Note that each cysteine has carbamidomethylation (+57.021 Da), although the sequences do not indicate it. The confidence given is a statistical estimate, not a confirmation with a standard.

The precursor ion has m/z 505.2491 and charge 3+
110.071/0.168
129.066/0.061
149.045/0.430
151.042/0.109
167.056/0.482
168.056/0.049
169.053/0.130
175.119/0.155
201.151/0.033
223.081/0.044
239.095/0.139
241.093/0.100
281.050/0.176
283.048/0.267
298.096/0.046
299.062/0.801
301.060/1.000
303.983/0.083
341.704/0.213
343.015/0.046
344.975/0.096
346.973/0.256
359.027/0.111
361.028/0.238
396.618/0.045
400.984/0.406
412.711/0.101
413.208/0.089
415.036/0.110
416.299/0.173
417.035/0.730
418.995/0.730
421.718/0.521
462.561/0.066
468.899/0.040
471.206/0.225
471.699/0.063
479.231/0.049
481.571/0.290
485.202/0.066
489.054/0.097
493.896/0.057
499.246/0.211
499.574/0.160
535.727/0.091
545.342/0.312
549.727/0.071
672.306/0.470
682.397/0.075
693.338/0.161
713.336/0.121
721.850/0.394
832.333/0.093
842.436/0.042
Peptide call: AGGSRQDCHEKIR, very strong
Modifications: only the fixed ones
Chemical formula: C59H100N24O21S
Calculated mass: 1512.7216 Da
Error: +2.6 ppm
Intensity explained: 36%
Cleavages seen: 8 of 12
Species: Homo sapiens
Stretches of unproven order: G3-Q6, K11-I12
Explained peaks: 110.071 = immonium H; 129.066 = b2; 175.119 = y1; 341.704 = y5++; 412.711 = y6-H2O++; 413.208 = y6-NH3++; 416.299 = y3; 421.718 = y6++; 462.561 = y11+++; 479.231 = y7++; 481.571 = y12+++; 485.202 = b9++; 499.246 = precursor-H2O+++; 499.574 = precursor-NH3+++; 545.342 = y4; 549.727 = b10++; 672.306 = b7; 682.397 = y5; 693.338 = y11++; 713.336 = y12-NH3++; 721.850 = y12++; 832.333 = b8; 842.436 = y6

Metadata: The sample was taken from Homo sapiens. Protein cleavage by trypsin. Fragmentation: HCD; instrument: Q Exactive.